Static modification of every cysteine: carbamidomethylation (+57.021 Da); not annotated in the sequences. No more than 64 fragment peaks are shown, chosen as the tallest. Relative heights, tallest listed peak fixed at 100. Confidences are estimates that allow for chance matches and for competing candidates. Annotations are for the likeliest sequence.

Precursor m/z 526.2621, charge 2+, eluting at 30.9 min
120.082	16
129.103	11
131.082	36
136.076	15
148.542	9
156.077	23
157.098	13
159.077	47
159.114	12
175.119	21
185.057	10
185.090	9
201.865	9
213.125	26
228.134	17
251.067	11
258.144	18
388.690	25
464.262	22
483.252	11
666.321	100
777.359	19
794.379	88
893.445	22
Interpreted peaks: {"y1 +R": 175.119, "y3 +VW(kyn)": 464.262, "y5 +SD": 666.321, "y6 +Q": 794.379, "y7 +V": 893.445, "b2 +SA": 159.077, "b3 +V": 258.144, "y6-NH3": 777.359, "y6-H2O²⁺": 388.690, "a2": 131.082, "int VQ": 228.134}
Candidate: SAVQSDVW(kyn)R - 90%
Chemical formula: C44H70N14O16
Error: +0.2 ppm
Bonds covered: 5 of 8
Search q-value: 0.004
Protein match: Glucoamylase (glaA, P36914)
Position in protein: 604-612
Protein's organism: Aspergillus oryzae
Neutral mass: 1050.510 Da
Residues the ladder does not order: S1-A2, S5-D6, V7-W8

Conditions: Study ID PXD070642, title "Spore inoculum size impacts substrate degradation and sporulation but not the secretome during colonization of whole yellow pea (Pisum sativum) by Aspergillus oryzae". Organisms in this study: Lathyrus oleraceus and Aspergillus oryzae RIB40. Sample details: material: aqueous extract of colonized pea; time: 7 days; medium: whole yellow pea (solid-state fermentation). Protease used: trypsin. MS used: Orbitrap Exploris 480.